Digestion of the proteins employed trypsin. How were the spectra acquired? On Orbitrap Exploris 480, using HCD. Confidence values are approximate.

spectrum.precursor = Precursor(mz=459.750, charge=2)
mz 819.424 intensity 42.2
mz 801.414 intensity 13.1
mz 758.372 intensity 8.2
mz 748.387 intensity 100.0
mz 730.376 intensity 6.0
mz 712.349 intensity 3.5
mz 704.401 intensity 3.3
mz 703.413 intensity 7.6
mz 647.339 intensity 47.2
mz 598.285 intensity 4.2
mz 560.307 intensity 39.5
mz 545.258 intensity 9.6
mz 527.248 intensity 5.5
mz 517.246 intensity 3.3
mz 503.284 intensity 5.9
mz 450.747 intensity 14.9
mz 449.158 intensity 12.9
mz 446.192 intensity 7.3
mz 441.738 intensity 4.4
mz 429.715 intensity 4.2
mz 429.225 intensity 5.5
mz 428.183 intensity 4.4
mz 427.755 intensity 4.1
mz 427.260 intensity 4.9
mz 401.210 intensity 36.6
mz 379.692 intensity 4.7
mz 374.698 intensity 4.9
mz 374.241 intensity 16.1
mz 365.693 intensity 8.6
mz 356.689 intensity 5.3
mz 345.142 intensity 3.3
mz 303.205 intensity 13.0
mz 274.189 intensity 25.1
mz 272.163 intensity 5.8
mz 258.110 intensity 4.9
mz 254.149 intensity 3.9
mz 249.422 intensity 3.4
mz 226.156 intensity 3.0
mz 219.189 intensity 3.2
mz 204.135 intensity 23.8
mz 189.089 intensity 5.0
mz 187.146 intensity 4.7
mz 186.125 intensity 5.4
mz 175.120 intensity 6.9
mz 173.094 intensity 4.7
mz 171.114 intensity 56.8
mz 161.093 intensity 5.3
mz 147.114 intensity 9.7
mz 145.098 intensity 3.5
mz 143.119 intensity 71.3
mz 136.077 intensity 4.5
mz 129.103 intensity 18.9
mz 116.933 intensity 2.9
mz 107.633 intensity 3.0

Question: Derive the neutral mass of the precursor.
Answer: 917.485 Da [(m/z − 1.00728) × 2].

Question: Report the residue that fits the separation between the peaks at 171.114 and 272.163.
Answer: The spacing of 101.049 matches threonine (T), whose residue mass is 101.048.

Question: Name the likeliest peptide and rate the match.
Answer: VATSGEAVGK
Confidence: near certain, 99%
Alternatives: none close

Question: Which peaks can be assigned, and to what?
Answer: 748.387: y8 | 143.119: a2 | 171.114: b2 | 647.339: y7 | 819.424: y9 | 560.307: y6 | 401.210: y9-18^2 | 204.135: y2 | 129.103: y1-18 | 374.241: y4 | 450.747: prec-18^2 | 801.414: y9-18 | 303.205: y3 | 147.114: y1 | 545.258: b6 | 365.693: y8-18^2 | 730.376: y8-18 | 503.284: y5 | 272.163: b3 | 527.248: b6-18 | 186.125: y2-18 | 161.093: TS-28 internal | 189.089: TS internal | 374.698: y8^2 | 258.110: GEA internal | 173.094: AT internal | 598.285: b7-18 | 254.149: b3-18 | 145.098: AT-28 internal | 345.142: SGEA internal

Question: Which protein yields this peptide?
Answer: endopeptidase La (C3Y92_19745, A0A4P6HT51, Solidesulfovibrio carbinolicus), residues 562 to 571.

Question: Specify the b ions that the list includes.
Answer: b2, b3 and b6.

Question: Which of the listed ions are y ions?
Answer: y1, y2, y3, y4, y5, y6, y7, y8 and y9.